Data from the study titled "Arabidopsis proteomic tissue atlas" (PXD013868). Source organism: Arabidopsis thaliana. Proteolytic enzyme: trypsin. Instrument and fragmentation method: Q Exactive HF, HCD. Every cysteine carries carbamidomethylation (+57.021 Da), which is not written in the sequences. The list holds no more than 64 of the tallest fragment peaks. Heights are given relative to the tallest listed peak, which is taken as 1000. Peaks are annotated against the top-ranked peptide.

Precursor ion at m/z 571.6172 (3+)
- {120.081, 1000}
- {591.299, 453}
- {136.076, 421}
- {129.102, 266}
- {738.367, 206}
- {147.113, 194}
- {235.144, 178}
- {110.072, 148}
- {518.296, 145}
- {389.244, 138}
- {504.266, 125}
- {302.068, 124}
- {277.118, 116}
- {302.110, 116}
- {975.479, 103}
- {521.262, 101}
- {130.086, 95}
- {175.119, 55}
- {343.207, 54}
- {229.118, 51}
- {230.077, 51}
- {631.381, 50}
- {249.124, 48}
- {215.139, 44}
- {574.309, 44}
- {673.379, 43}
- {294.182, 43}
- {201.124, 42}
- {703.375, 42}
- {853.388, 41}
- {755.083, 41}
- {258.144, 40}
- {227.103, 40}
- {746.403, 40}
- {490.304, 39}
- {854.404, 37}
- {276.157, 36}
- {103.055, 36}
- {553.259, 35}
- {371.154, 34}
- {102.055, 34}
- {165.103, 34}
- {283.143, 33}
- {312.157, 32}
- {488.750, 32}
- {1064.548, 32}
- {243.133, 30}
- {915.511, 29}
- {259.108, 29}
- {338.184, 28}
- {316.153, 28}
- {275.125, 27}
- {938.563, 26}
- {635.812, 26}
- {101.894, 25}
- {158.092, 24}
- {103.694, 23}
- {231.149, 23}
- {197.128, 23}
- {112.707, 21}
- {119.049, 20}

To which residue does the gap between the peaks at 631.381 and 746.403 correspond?
Peak-to-peak difference 115.022; matches aspartate (D), residue mass 115.027.

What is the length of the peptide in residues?
The peptide has 14 residues.

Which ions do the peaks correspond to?
  120.081 immonium F
  591.299 y5
  129.102 y1-H2O
  738.367 y6
  147.113 y1
  518.296 b4
  504.266 y4
  277.118 internal FE
  975.479 b8
  130.086 y1-NH3
  229.118 internal ID
  230.077 internal DN
  631.381 b5
  249.124 internal FE-CO
  215.139 internal EI-CO
  201.124 internal ID-CO
  853.388 y7
  258.144 y2-H2O
  746.403 b6
  490.304 a4
  276.157 y2
  553.259 b9-NH3++
  102.055 immonium E
  243.133 internal EI
  259.108 internal FE-H2O

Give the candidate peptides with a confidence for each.
KIFEIDNDFSDLEK
Confidence: confident

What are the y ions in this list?
y1, y2, y4, y5, y6 and y7.

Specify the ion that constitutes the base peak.
It is immonium F at m/z 120.081: the immonium ion of phenylalanine.